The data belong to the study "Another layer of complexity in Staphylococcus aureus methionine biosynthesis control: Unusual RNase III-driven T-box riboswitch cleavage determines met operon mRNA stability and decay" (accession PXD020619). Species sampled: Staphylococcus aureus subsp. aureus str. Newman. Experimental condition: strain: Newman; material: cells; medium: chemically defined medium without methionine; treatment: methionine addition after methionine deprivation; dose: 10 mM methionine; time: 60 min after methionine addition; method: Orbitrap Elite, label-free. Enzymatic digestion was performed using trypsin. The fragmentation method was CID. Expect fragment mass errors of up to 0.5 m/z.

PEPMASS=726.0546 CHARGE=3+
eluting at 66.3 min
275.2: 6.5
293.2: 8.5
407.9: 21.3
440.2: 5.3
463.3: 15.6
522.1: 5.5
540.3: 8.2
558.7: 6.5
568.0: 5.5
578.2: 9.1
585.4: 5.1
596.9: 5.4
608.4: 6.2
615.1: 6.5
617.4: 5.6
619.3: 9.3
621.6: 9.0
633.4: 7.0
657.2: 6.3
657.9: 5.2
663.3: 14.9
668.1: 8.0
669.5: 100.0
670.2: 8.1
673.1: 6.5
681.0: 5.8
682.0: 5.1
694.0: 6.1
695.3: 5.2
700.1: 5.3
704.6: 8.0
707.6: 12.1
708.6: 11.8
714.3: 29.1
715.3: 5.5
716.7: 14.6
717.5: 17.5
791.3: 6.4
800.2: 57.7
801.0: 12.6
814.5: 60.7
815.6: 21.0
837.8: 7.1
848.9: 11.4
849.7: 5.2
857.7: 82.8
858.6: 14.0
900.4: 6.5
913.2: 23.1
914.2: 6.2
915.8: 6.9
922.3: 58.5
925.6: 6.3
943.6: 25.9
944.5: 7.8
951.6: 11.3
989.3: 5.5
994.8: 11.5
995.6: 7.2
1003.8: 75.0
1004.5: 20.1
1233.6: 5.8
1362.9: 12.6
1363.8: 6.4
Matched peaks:
  275.2 y2 +KK
  717.5 y6
  814.5 y7 +P
  407.9 y7 2+
  943.6 y8 +E
  522.1 y9 2+ +V
  707.6 y13 2+
  800.2 y15 2+ +GK
  857.7 y16 2+ +N[+0.9840]
  922.3 y17 2+ +E
  1003.8 y18 2+ +Y
  669.5 y18 3+
  463.3 b4
  578.2 b5 +N[+0.9840]
  568.0 b11 2+
  1233.6 b12 +V
  951.6 b18 2+
  925.6 y8-H2O
  913.2 y17-H2O 2+
  994.8 y18-H2O 2+
  608.4 b12-H2O 2+
  815.6 y7 isotope
  944.5 y8 isotope
Proposed peptides: {"GIYEN[+0.9840]GKVNASVEPTLIDKK": "very high, 98%"}
Molecular formula: C96H158N24O33
Error: -0.2 ppm
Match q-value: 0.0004
Protein match: Homoserine dehydrogenase (metL, A0A0H3K8E1)
Position in protein: 252-271
Species: Staphylococcus aureus
Neutral mass: 2175.142 Da